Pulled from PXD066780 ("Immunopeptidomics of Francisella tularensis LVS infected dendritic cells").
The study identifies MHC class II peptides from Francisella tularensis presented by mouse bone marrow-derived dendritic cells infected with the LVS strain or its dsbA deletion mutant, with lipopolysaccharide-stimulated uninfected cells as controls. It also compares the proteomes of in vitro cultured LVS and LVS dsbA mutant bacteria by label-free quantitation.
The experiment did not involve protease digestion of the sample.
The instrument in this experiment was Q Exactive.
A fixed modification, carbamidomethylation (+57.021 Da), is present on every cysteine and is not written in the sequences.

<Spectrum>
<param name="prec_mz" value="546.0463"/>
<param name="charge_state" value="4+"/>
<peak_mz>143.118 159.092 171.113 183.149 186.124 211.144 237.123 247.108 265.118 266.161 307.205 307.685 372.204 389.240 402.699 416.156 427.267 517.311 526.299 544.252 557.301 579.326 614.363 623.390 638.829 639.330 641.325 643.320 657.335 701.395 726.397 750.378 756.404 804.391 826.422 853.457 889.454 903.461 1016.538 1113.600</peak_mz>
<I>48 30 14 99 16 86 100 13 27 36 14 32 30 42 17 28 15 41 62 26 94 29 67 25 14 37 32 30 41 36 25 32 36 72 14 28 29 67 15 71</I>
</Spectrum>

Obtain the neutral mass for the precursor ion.
From (m/z − 1.00728) × 4 we get 2180.156 Da.

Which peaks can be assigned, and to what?
y3 (389.240); y4 (526.299); y5 (641.325); y6 (804.391); y6^2+ (402.699); y7 (903.461); y8 (1016.538); y9 (1113.600); y9^2+ (557.301); y10^2+ (638.829); b2 (171.113); b4 (427.267); b6-H2O (623.390); a2 (143.118); int. YDH (416.156); int. YDHK (544.252)

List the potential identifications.
IGKQLTYTYPLVYDHKLE, confident, 99%

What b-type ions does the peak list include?
b2 and b4.

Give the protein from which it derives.
Deoxyribonuclease-2-alpha (Dnase2, P56542, Mus musculus), residues 172 to 189.